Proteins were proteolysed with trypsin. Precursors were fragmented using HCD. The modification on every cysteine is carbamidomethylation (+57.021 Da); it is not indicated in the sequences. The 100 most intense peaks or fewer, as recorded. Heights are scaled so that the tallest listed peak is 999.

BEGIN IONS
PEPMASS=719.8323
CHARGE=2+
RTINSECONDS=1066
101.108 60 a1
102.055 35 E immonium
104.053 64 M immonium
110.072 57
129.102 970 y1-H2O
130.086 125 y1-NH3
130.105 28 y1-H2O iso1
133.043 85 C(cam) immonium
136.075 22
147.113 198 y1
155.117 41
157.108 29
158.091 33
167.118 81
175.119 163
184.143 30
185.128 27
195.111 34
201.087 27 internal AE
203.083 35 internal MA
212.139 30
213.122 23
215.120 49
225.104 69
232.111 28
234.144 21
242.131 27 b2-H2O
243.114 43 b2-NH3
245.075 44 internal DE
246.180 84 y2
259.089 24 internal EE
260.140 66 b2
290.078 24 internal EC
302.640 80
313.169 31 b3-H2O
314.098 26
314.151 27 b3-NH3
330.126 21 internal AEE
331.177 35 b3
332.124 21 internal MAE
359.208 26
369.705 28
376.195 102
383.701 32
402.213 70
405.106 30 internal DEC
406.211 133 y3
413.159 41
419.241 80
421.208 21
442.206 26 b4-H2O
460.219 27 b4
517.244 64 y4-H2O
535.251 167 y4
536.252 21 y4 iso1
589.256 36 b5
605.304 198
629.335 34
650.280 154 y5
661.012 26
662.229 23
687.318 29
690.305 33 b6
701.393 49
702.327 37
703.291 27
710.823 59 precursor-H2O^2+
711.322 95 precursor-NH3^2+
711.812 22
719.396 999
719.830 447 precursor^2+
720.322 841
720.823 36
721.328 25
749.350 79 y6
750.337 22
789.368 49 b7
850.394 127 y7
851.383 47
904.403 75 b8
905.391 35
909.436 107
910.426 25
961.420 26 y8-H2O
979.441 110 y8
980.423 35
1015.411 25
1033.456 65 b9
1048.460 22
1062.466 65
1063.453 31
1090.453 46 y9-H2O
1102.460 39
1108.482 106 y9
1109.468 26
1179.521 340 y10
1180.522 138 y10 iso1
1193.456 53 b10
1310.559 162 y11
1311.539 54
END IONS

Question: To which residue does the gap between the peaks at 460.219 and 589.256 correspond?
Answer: The interval measures 129.037 and matches glutamate (E), residue mass 129.043.

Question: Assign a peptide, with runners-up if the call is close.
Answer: KMAEETVDECVK
Estimated confidence: 99%

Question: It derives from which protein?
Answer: Glycerol-3-phosphate dehydrogenase (EmuJ_000964600, A0A068YAX8), residues 463 to 474.

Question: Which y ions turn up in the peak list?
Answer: y1, y2, y3, y4, y5, y6, y7, y8, y9, y10 and y11.

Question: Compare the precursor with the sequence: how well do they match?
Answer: Theoretical m/z 719.8313; mass error +1.4 ppm.